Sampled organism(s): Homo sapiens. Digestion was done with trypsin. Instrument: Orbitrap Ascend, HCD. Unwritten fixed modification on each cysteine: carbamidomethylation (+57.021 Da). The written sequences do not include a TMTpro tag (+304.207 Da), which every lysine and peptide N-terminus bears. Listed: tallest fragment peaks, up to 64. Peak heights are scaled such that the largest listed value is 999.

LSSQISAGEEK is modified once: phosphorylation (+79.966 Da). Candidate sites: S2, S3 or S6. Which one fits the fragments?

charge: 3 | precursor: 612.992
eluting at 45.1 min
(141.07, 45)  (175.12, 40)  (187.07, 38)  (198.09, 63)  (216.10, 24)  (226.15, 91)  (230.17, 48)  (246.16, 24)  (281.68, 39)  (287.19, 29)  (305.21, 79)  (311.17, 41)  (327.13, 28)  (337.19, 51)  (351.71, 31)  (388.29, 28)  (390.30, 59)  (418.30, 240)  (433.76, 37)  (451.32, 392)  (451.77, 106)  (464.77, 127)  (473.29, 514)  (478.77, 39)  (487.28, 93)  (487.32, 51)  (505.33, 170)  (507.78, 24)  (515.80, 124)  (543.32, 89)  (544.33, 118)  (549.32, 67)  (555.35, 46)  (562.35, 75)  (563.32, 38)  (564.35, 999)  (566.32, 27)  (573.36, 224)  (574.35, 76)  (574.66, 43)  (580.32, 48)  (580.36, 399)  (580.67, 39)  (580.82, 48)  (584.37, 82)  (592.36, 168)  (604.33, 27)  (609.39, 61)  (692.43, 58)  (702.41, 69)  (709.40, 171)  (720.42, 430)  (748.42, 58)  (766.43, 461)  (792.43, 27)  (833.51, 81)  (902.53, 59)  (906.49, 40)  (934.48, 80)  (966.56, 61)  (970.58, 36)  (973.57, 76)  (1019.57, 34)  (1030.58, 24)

Judged by b3 at 592.36, b4 at 720.42 and b5 at 833.51, the fit is to S6 and not to S3. The signal assigned to b2 at 505.33, b3 at 592.36 and b4 at 720.42 is compatible with S6 and not with S2. The answer is S6, corresponding to LSSQIS[+79.9663]AGEEK.

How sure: 99%
Explained peaks:
451.32 y1
580.36 y2
709.40 y3
766.43 y4
418.30 b1
505.33 b2
592.36 b3
720.42 b4
833.51 b5
562.35 y2-H2O
281.68 y2-H2O^2+
748.42 y4-H2O
906.49 y6-H3PO4
1019.57 y7-H3PO4
487.32 b2-H2O
574.35 b3-H2O
702.41 b4-H2O
902.53 b6-H3PO4
973.57 b7-H3PO4
1030.58 b8-H3PO4
390.30 a1
692.43 a4
187.07 internal-GE
198.09 internal-SQ-H2O
216.10 internal-SQ
305.21 cleaved tag